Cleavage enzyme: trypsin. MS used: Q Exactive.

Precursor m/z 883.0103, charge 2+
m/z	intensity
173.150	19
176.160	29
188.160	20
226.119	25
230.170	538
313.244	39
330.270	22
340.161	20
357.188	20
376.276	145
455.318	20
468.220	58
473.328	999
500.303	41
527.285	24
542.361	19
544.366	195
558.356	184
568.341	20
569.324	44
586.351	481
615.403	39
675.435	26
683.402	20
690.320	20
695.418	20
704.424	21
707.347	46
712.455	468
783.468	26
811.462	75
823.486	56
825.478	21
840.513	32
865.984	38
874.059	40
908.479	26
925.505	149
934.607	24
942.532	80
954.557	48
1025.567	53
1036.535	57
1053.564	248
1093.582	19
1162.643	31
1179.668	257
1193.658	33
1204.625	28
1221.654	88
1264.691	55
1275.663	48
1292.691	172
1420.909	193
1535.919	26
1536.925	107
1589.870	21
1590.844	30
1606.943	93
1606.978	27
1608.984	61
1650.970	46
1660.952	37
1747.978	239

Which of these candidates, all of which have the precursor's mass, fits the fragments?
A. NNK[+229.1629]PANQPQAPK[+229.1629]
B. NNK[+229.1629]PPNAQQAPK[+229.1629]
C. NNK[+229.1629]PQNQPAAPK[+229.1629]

(C)

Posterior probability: 0.99
Fragment annotation: 473.33 y(2), 230.17 intact tag, 586.35 b(3), 712.46 y(5), 1179.67 y(9), 1053.56 b(7), 544.37 y(3), 558.36 a(3), 1292.69 b(10), 925.51 b(6), 376.28 y(1), 1536.93 y(10), 1221.65 b(9), 811.46 b(5), 468.22 internal-PQNQ, 1036.54 b(7)-NH3, 823.49 y(6)-NH3, 1264.69 a(10), 1025.57 a(7), 1275.66 b(10)-NH3, 954.56 y(7), 1650.97 y(11), 569.32 b(3)-NH3, 615.40 y(4), 1193.66 a(9), 840.51 y(6), 1162.64 y(9)-NH3, 1204.63 b(9)-NH3, 783.47 a(5), 908.48 b(6)-NH3, 226.12 internal-PQ, 527.29 b(7)++, 455.32 y(2)-H2O, 683.40 b(4), 568.34 b(3)-H2O, 340.16 internal-PQN